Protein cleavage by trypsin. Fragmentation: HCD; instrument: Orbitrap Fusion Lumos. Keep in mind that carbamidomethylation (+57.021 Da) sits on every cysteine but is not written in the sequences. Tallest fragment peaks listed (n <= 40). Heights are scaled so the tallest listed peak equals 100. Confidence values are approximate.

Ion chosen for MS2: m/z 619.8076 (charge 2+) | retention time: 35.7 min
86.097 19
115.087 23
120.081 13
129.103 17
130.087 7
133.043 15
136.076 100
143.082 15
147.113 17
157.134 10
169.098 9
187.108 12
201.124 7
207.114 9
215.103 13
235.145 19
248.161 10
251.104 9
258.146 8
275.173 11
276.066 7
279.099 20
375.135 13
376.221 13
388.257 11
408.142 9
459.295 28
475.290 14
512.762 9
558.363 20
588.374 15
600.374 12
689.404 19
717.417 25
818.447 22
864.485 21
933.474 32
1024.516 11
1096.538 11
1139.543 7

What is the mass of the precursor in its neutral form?
The m/z less the proton mass (1.00728), all multiplied by 2, is 1237.601 Da.

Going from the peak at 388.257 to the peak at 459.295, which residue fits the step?
Peak-to-peak difference 71.038; matches alanine (A), residue mass 71.037.

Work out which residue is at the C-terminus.
Lysine (K).

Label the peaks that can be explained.
147.11 is y1+ | 275.17 is y2+ | 388.26 is y3+ | 459.30 is y4+ | 558.36 is y5+ | 689.40 is y6+ | 818.45 is y7+ | 933.47 is y8+ | 1096.54 is y9+ | 143.08 is b2+ | 129.10 is y1-H2O+ | 130.09 is y1-NH3+ | 258.15 is y2-NH3+ | 115.09 is a2+ | 251.10 is YD-CO internal | 279.10 is YD internal | 408.14 is YDE internal | 86.10 is L/I immonium | 136.08 is Y immonium

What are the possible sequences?
AAYDEMVALQK (99%)

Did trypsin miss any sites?
Zero missed sites.

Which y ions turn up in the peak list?
y1, y2, y3, y4, y5, y6, y7, y8 and y9.

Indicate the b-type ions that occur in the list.
b2.

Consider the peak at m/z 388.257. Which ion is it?
The peak at m/z 388.257 comes from y3+, that is, the last 3 residues (LQK), charge 1+.